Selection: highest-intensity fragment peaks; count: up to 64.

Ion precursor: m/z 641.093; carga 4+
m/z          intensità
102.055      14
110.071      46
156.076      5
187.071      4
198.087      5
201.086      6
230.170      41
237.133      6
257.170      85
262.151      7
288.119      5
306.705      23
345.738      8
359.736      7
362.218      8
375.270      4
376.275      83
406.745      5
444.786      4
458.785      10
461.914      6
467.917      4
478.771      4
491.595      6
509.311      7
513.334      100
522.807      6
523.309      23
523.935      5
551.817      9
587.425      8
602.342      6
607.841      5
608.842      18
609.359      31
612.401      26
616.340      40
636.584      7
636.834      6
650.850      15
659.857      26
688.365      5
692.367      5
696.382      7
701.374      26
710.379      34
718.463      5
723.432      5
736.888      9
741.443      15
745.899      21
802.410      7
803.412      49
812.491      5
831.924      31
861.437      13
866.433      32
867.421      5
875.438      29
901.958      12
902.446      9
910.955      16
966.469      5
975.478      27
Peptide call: (tmt)-K(tmt)MPTEGESTADGSAEVHK(tmt) (prob. 99%)
Modified residues: a TMT 6/10/11-plex tag on the N-terminus, a TMT 6/10/11-plex tag on K1 and a TMT 6/10/11-plex tag on K18
Formula: C100[13C]12H184N25[15N]3O37S
Calculated mass: 2560.3412 Da
Share of listed intensity explained: 84%
Cleavages seen: 16 of 17
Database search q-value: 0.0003
Source protein: Treacle ribosome biosis factor 1 (TCOF1, A0A8V0YL15)
Stretches of unproven order: P3-T4
Identified fragments:
mz,ion
376.275,y1
513.334,y2
257.170,y2(2+)
612.401,y3
306.705,y3(2+)
741.443,y4
406.745,y5(2+)
478.771,y7(2+)
587.425,b1
718.463,b2
359.736,b2(2+)
458.785,b4(2+)
523.309,b5(2+)
551.817,b6(2+)
616.340,b7(2+)
659.857,b8(2+)
710.379,b9(2+)
745.899,b10(2+)
803.412,b11(2+)
831.924,b12(2+)
875.438,b13(2+)
910.955,b14(2+)
975.478,b15(2+)
723.432,y4-H2O
362.218,y4-H2O(2+)
650.850,b8-H2O(2+)
701.374,b9-H2O(2+)
736.888,b10-H2O(2+)
866.433,b13-H2O(2+)
901.958,b14-H2O(2+)
902.446,b14-NH3(2+)
966.469,b15-H2O(2+)
636.584,parent-H2O(4+)
636.834,parent-NH3(4+)
187.071,internal-EG
201.086,internal-AE
237.133,internal-VH
288.119,internal-TEG
102.055,E immonium
110.071,H immonium
230.170,intact tag

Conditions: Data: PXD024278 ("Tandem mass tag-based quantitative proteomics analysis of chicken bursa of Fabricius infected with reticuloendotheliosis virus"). Derived from Gallus gallus. The study examines how reticuloendotheliosis virus infection changes the proteome of the chicken bursa of Fabricius over time. Uninfected control chickens were compared with chickens 7, 14, 21 and 28 days after intraperitoneal infection, three chickens per group, using TMT labelling with all groups pooled in each multiplexed set. Sample conditions: strain: specific-pathogen-free chicken; material: bursa of Fabricius; fraction: 5. The protease used was trypsin. Measured on Q Exactive Plus (HCD).